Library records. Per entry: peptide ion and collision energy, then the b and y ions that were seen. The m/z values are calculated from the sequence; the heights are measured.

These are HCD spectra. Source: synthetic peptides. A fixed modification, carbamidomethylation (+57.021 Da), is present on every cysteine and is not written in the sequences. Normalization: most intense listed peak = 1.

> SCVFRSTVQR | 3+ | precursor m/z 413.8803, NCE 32
175.119 0.19 = y1+
248.070 0.13 = b2+
303.178 0.05 = y2+
373.717 0.07 = y6++
402.246 0.04 = y3+
447.251 0.48 = y7++
496.785 1.00 = y8++
503.294 0.03 = y4+
576.801 0.29 = y9++
590.326 0.13 = y5+

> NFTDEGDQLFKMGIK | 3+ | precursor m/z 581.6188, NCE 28
147.113 0.07 = y1+
260.197 0.02 = y2+
262.119 0.13 = b2+
317.218 0.03 = y3+
363.166 0.03 = b3+
448.259 0.05 = y4+
482.786 0.04 = y8++
540.299 0.01 = y9++
568.810 0.15 = y10++
576.354 0.03 = y5+
633.332 0.23 = y11++
690.845 0.36 = y12++
723.422 0.08 = y6+
741.369 1.00 = y13++
814.903 0.07 = y14++
836.506 0.05 = y7+
964.565 0.03 = y8+
1079.592 0.01 = y9+
1136.613 0.04 = y10+

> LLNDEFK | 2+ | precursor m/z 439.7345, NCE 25
147.113 0.03 = y1+
227.175 0.18 = b2+
294.181 0.12 = y2+
383.193 0.02 = y6++
423.224 0.04 = y3+
538.251 0.06 = y4+
652.294 1.00 = y5+
765.378 0.41 = y6+

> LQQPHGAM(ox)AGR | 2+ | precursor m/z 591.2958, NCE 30
175.119 0.03 = y1+
242.150 0.68 = b2+
358.169 0.21 = y7++
370.208 0.32 = b3+
406.695 0.30 = y8++
470.725 0.16 = y9++
521.250 0.03 = y5+
534.754 0.12 = y10++
578.271 0.16 = y6+
715.330 0.10 = y7+
812.383 1.00 = y8+
940.442 0.25 = y9+

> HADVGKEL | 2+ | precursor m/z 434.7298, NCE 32
132.102 0.23 = y1+
209.103 0.94 = b2+
304.661 0.10 = b6++
324.130 0.79 = b3+
369.182 0.67 = b7++
389.239 0.07 = y3+
423.199 0.53 = b4+
446.261 0.13 = y4+
480.220 1.00 = b5+
545.329 0.11 = y5+
608.315 0.32 = b6+
660.356 0.07 = y6+
731.393 0.11 = y7+
737.358 0.06 = b7+

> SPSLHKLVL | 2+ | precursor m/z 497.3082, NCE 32
132.102 0.67 = y1+
185.092 0.99 = b2+
231.170 0.49 = y2+
272.124 0.34 = b3+
305.208 0.16 = y5++
325.685 0.12 = b6++
382.227 0.68 = b7++
385.208 0.10 = b4+
405.266 0.15 = y7++
431.761 0.71 = b8++
453.792 1.00 = y8++
472.349 0.31 = y4+
522.267 0.22 = b5+
609.408 0.60 = y5+
650.362 0.36 = b6+
722.492 0.13 = y6+
763.446 0.81 = b7+
809.524 0.47 = y7+

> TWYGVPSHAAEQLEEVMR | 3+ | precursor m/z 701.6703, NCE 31
175.119 0.09 = y1+
288.134 0.66 = b2+
306.159 0.02 = y2+
405.228 0.04 = y3+
451.198 0.03 = b3+
508.219 0.04 = b4+
534.270 0.11 = y4+
656.819 0.30 = y11++
663.313 0.10 = y5+
664.307 0.03 = b12++
700.335 0.07 = y12++
748.862 1.00 = y13++
776.397 0.10 = y6+
798.396 0.05 = y14++
826.907 0.16 = y15++
899.426 0.03 = b16++
904.456 0.14 = y7+
908.438 0.53 = y16++
1033.498 0.17 = y8+
1104.535 0.34 = y9+
1175.573 0.33 = y10+
1312.631 0.04 = y11+
1399.663 0.08 = y12+
1496.716 0.10 = y13+

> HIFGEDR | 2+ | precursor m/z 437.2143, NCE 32
175.119 0.23 = y1+
251.150 0.30 = b2+
290.146 0.16 = y2+
398.219 0.01 = b3+
476.210 0.10 = y4+
584.283 0.01 = b5+
623.278 1.00 = y5+
736.362 0.37 = y6+